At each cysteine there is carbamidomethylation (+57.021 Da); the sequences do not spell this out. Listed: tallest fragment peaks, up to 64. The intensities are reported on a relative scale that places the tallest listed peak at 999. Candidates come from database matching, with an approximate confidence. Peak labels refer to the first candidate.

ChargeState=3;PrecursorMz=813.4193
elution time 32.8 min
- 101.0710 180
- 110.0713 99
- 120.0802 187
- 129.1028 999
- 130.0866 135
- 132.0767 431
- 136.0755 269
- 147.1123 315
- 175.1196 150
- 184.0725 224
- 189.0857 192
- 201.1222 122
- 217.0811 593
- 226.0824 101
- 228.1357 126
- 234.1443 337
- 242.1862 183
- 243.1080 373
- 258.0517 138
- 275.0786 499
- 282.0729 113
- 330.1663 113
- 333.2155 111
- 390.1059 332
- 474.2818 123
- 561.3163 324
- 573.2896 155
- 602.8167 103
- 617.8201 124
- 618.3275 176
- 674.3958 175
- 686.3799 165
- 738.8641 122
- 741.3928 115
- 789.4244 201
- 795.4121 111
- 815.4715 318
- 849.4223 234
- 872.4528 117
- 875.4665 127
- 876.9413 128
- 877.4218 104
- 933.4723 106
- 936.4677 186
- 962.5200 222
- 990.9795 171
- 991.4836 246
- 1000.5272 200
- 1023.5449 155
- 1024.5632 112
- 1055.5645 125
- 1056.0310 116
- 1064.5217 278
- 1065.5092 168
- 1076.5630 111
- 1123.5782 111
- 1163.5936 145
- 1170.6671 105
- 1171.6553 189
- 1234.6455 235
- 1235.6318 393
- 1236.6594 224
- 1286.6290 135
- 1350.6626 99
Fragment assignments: 147.1123 = y1+ +K; 474.2818 = y4+ +GNR; 561.3163 = y5+ +S; 674.3958 = y6+ +I; 789.4244 = y7+ +D; 936.4677 = y8+ +M(+15.99); 1064.5217 = y9+ +Q; 1163.5936 = y10+ +V; 1234.6455 = y11+ +A; 617.8201 = y11++; 738.8641 = y13++ +NQ; 795.4121 = y14++ +I; 876.9413 = y15++ +Y; 933.4723 = y16++ +L; 990.9795 = y17++ +D; 741.3928 = y19+++ +LK; 217.0811 = b2+ +SE; 330.1663 = b3+ +L; 573.2896 = b5+ +KD; 686.3799 = b6+ +L; 849.4223 = b7+ +Y; 962.5200 = b8+ +I; 1076.5630 = b9+ +N; 602.8167 = b10++ +Q; 129.1028 = y1-H2O+; 130.0866 = y1-NH3+; 1000.5272 = y9-CH4SO+; 189.0857 = a2+; 101.0710 = imm. Q; 136.0755 = imm. Y; 618.3275 = y11++ iso1; 991.4836 = y17++ iso1
Rank 1: SELKDLYINQAVQM(+15.99)DISGNRK
Conf.: secure
Formula: C103H172N30O36S; Calculated monoisotopic mass: 2437.2271 Da; Mass error: +3.7 ppm; Intensity explained: 53%; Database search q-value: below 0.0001; Observed mass: 2437.236 Da

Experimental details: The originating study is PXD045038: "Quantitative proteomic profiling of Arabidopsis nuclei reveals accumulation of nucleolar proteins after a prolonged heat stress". Origin (species): Arabidopsis thaliana. The sample: strain: Col-0; material: seedling nuclei; time: 15-day-old seedlings; medium: MS medium with 1% sucrose; extract: nuclear protein extract. Digestion enzyme: trypsin. The mass spectrometer was Q Exactive Plus.